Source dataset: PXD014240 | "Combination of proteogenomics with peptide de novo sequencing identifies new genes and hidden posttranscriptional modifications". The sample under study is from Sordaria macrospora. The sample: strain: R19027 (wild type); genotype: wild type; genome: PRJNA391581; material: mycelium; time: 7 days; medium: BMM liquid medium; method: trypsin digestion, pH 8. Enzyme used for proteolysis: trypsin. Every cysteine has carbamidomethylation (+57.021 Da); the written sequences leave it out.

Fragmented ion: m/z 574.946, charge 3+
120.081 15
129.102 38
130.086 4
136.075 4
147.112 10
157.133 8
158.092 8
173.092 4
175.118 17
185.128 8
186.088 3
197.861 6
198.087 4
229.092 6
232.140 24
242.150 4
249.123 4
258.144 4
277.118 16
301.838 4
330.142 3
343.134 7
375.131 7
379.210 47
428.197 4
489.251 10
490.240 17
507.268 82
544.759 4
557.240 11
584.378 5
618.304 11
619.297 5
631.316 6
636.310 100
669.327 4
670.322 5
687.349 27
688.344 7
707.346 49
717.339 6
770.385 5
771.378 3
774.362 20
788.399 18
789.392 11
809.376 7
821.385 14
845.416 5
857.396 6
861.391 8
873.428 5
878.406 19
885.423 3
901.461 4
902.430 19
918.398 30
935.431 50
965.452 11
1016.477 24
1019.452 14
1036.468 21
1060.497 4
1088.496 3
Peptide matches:
- KAMNELTGGNAEQFGR - confident
PTMs: none
Matched intensity: 74%
Backbone bonds with an ion: 10 of 15
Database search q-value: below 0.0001
Protein: Epl1 protein (SMACR_08232, A0A8S8ZGS8)
Species: Sordaria macrospora
Observed mass: 1721.816 Da
Fragment annotation: 120.081 = imm F; 158.092 = y(1)-NH3; 175.118 = y(1); 186.088 = internal NA; 229.092 = internal GGN; 232.140 = y(2); 330.142 = internal TGGN; 375.131 = internal MNE; 379.210 = y(3); 428.197 = b(4)-NH3; 490.240 = y(4)-NH3; 507.268 = y(4); 557.240 = b(5)-NH3; 618.304 = y(5)-H2O; 636.310 = y(5); 669.327 = b(6)-H2O; 670.322 = b(6)-NH3; 687.349 = b(6); 707.346 = y(6); 770.385 = b(7)-H2O; 771.378 = b(7)-NH3; 788.399 = b(7); 821.385 = y(7); 845.416 = b(8); 861.391 = y(8)-NH3; 878.406 = y(8); 885.423 = b(9)-NH3; 902.430 = b(9); 918.398 = y(9)-NH3; 935.431 = y(9); 1016.477 = b(10); 1019.452 = y(10)-NH3; 1036.468 = y(10)